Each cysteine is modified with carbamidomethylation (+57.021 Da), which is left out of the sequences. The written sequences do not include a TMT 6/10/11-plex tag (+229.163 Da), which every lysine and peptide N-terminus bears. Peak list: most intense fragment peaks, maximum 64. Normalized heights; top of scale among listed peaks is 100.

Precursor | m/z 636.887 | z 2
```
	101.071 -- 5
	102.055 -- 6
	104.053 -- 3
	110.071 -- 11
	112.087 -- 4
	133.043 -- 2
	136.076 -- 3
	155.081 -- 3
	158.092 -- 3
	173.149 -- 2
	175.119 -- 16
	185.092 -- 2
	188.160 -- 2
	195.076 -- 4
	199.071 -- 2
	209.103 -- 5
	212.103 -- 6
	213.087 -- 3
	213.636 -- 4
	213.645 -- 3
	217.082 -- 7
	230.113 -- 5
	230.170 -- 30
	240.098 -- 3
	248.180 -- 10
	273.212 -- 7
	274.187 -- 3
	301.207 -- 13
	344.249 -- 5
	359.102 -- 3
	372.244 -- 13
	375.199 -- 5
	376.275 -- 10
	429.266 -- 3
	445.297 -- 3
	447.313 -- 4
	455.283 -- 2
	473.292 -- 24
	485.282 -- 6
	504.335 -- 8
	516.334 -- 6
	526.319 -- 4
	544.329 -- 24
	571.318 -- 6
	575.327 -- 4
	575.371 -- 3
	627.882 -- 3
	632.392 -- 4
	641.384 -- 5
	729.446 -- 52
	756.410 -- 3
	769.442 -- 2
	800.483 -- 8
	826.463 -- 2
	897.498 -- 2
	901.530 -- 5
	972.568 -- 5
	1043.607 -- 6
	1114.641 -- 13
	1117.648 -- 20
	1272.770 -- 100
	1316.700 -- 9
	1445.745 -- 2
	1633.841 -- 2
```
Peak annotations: y1 +K at 376.275 | y2 +A at 447.313 | y3 +G at 504.335 | y4 +A at 575.371 | y5 +G at 632.392 | y6 +P at 729.446 | y7 +A at 800.483 | y8 +T at 901.530 | y9 +A at 972.568 | b1 +A at 301.207 | b2 +A at 372.244 | b3 +T at 473.292 | b4 +A at 544.329 | b5 +P at 641.384 | b7 +GA at 769.442 | b8 +G at 826.463 | b9 +A at 897.498 | b3-H2O at 455.283 | b4-H2O at 526.319 | a1 at 273.212 | a2 at 344.249 | a3 at 445.297 | a4 at 516.334 | prec-H2O 2+ at 627.882 | prec at 1272.770 | whole tag at 230.170
Proposed sequence: AATAPGAGAK, probability 0.99
Modified residues: only the fixed ones | Matched intensity: 64% | Bond coverage: 9 of 9 | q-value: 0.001 | Protein match: Transforming acidic coiled-coil-containing protein 2 (TACC2, O95359) | Residues: 1347-1356 | Taxon: Homo sapiens | Measured neutral mass: 1271.759 Da

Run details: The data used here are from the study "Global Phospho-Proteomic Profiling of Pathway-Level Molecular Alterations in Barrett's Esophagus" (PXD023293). The sample comes from Homo sapiens. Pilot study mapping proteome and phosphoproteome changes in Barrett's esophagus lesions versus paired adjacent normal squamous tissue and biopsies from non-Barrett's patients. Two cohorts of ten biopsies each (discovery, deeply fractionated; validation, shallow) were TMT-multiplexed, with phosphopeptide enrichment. Recorded for this sample: material: esophageal biopsy; multiplexed: Barrett's esophagus, paired adjacent normal and non-Barrett's control biopsies. Enzyme: trypsin. Run on Q Exactive HF-X. The peak lists were processed by MaxQuant, which moves fragments of known charge to their 1+ m/z.